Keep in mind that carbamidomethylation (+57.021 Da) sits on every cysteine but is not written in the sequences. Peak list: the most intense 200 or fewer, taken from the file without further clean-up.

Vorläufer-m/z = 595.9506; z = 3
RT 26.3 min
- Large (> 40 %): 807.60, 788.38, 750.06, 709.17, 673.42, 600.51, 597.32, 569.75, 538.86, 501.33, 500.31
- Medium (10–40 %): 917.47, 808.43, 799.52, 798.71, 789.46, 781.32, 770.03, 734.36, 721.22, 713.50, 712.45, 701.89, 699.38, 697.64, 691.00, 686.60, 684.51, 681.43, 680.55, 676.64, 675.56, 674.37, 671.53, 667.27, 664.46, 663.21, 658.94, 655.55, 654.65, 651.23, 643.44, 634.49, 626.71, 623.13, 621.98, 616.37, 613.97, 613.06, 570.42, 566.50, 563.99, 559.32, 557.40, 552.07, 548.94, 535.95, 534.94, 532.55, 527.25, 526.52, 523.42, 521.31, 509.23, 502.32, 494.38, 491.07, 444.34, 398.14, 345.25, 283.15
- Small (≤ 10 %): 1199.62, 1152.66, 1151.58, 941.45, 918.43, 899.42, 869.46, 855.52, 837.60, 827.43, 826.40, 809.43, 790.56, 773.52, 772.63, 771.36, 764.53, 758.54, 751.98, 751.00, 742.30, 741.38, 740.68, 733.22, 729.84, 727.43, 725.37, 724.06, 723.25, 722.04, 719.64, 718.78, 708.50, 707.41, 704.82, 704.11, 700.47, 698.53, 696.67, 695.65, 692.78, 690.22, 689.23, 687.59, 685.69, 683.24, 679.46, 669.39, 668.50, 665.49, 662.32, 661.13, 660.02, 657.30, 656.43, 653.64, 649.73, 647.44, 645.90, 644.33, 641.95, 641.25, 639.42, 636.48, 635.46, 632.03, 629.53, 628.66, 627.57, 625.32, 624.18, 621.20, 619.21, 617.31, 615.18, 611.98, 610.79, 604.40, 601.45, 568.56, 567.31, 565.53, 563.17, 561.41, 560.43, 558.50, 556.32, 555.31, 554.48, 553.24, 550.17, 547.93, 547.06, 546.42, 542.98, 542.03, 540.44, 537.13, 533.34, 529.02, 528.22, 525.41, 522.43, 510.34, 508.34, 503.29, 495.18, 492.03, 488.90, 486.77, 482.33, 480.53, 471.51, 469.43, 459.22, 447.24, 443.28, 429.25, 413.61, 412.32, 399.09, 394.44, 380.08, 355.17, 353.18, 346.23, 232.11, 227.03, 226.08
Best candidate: no reliable match
Observed mass: 1784.830 Da

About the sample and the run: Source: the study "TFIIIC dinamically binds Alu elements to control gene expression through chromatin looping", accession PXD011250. Sample species: Homo sapiens. Formaldehyde cross-linked cells, sonicated chromatin, immunoprecipitation with anti-GTF3C2 or IgG on protein A beads, on-bead LysC/trypsin digestion, C18 desalting; nano-LC C18 60-min gradient, LTQ Orbitrap Velos Pro, positive DDA, CID top10. Sample conditions: extract: chromatin immunoprecipitation, on-bead tryptic digest. Enzyme: trypsin. Peptides were fragmented with CID and the spectra were recorded on LTQ Orbitrap Velos. Expect fragment mass errors of up to 0.5 m/z.